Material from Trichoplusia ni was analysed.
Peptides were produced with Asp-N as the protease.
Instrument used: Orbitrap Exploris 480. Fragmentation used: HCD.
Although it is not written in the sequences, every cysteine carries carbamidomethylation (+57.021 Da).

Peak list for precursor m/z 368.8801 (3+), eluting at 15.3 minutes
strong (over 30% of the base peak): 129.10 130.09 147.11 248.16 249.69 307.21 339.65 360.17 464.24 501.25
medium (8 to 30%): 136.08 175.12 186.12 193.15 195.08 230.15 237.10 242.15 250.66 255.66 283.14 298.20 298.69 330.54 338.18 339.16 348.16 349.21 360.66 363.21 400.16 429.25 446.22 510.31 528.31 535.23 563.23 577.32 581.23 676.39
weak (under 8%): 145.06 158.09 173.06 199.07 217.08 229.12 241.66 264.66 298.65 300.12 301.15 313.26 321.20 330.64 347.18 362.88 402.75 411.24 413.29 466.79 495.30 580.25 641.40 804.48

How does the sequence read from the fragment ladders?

A neutral mass of 1103.618 Da follows from the precursor at m/z 368.8801 with charge 3+.

From a start of water plus a proton (19.018), the y ions read from the C-terminal end:
y1 147.11: +128.09 = K
y2 248.16: +101.05 = T
y3 349.21: +101.05 = T
y4 464.24: +115.03 = D
y5 577.32: +113.08 = L/I
y6 676.39: +99.07 = V
y7 804.48: +128.09 = K
Beyond the last y ion, up to the whole peptide (MH+): 300.15 = a gap of unknown composition

Start at 1.007 (a proton) and follow the b series from the N-terminus:
b2 173.06: +172.05 = a gap, perhaps D + G
b3 301.15: +128.09 = K
b4 429.25: +128.10 = K
b5 528.31: +99.06 = V
b6 641.40: +113.09 = L/I

So far the sequence reads [172.05]KKVLDTTK, with masses in place of the unread parts. Read L as L or I.

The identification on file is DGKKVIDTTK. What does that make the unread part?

- DG: calculated 172.048, observed 172.05
Its calculated mass is 1103.619 Da, and the precursor gives 1103.618.

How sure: very high
Ions assigned:
129.10,y1-H2O
130.09,y1-NH3
145.06,a2
147.11,y1
173.06,b2
230.15,y2-H2O
248.16,y2
255.66,b5-H2O++
264.66,b5++
283.14,b3-H2O
301.15,b3
321.20,b6++
330.54,y9+++
349.21,y3
362.88,precursor-H2O+++
363.21,precursor-NH3+++
402.75,y7++
411.24,b4-H2O
413.29,int GKKV
429.25,b4
446.22,y4-H2O
464.24,y4
466.79,y8++
495.30,y9++
510.31,b5-H2O
528.31,b5
577.32,y5
641.40,b6
676.39,y6
804.48,y7